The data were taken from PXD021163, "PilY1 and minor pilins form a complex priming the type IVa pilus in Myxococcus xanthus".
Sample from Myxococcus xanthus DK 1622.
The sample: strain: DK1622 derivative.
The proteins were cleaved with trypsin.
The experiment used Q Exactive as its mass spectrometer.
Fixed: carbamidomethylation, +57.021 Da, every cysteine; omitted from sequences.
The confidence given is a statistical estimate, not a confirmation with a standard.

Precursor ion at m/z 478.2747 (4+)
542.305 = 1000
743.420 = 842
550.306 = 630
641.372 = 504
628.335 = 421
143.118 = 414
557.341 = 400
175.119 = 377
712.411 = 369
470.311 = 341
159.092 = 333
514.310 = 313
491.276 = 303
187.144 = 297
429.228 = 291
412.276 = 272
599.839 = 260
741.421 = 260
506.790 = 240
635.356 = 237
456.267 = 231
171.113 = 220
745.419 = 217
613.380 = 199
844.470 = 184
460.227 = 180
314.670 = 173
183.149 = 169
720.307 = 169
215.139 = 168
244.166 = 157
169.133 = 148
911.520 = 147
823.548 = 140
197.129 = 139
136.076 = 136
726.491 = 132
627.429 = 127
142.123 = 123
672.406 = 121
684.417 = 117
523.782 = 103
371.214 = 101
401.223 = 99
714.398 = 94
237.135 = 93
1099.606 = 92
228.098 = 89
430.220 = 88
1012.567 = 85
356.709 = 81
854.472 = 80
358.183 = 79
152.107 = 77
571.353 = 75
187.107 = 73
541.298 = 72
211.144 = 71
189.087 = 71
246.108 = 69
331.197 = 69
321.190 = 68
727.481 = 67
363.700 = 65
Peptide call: RNSALVAVSTGLLHGMKR (99%)
Monoisotopic mass: 1909.0680 Da
Protein match: Protease HtpX homolog (htpX, Q1DEU3)
Position in protein: 126-143
Protein's organism: Myxococcus xanthus
Peaks accounted for:
542.305 = 1000 b5
743.420 = 842 unassigned
550.306 = 630 y10++
641.372 = 504 b6
628.335 = 421 y5
143.118 = 414 VA-CO internal
557.341 = 400 unassigned
175.119 = 377 y1
712.411 = 369 b7
470.311 = 341 unassigned
159.092 = 333 unassigned
514.310 = 313 a5
491.276 = 303 y4
187.144 = 297 unassigned
429.228 = 291 unassigned
412.276 = 272 unassigned
599.839 = 260 y11++
741.421 = 260 y6
506.790 = 240 y9++
635.356 = 237 y12++
456.267 = 231 y8++
171.113 = 220 VA internal
745.419 = 217 unassigned
613.380 = 199 a6
844.470 = 184 unassigned
460.227 = 180 unassigned
314.670 = 173 y5++
183.149 = 169 unassigned
720.307 = 169 unassigned
215.139 = 168 unassigned
244.166 = 157 unassigned
169.133 = 148 unassigned
911.520 = 147 y8
823.548 = 140 unassigned
197.129 = 139 unassigned
136.076 = 136 unassigned
726.491 = 132 unassigned
627.429 = 127 unassigned
142.123 = 123 unassigned
672.406 = 121 unassigned
684.417 = 117 a7
523.782 = 103 unassigned
371.214 = 101 y6++
401.223 = 99 unassigned
714.398 = 94 unassigned
237.135 = 93 unassigned
1099.606 = 92 y10
228.098 = 89 STG-H2O internal
430.220 = 88 unassigned
1012.567 = 85 y9
356.709 = 81 b7++
854.472 = 80 unassigned
358.183 = 79 b3
152.107 = 77 unassigned
571.353 = 75 unassigned
187.107 = 73 VS internal
541.298 = 72 y10-H2O++
211.144 = 71 unassigned
189.087 = 71 ST internal
246.108 = 69 STG internal
331.197 = 69 unassigned
321.190 = 68 b6++
727.481 = 67 unassigned
363.700 = 65 unassigned